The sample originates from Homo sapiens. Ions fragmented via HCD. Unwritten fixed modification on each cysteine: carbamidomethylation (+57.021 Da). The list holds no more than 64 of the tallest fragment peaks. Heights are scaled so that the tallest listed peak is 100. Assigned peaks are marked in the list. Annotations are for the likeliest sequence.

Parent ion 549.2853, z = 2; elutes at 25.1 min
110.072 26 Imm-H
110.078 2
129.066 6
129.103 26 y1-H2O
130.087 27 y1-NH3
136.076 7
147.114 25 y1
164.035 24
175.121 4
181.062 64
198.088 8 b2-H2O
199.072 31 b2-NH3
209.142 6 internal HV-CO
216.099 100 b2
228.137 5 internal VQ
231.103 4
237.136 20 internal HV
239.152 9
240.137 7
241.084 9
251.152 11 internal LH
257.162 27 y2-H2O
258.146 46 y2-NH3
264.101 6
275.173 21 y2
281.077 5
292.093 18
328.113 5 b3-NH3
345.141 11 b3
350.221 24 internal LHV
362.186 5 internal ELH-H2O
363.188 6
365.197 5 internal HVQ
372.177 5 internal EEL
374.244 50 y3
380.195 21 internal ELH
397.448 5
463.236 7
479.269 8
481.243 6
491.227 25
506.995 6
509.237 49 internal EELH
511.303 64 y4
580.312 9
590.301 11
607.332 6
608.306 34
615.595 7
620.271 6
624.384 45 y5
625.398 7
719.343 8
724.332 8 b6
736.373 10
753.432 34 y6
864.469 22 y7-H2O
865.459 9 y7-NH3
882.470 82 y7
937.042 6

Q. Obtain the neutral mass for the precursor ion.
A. Applying (m/z − 1.00728) × 2 yields 1096.556 Da.

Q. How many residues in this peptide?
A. Residue count: 9.

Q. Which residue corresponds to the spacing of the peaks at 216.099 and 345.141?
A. The spacing of 129.042 matches glutamate (E), whose residue mass is 129.043.

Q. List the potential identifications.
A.
  SQEELHVQK, 99%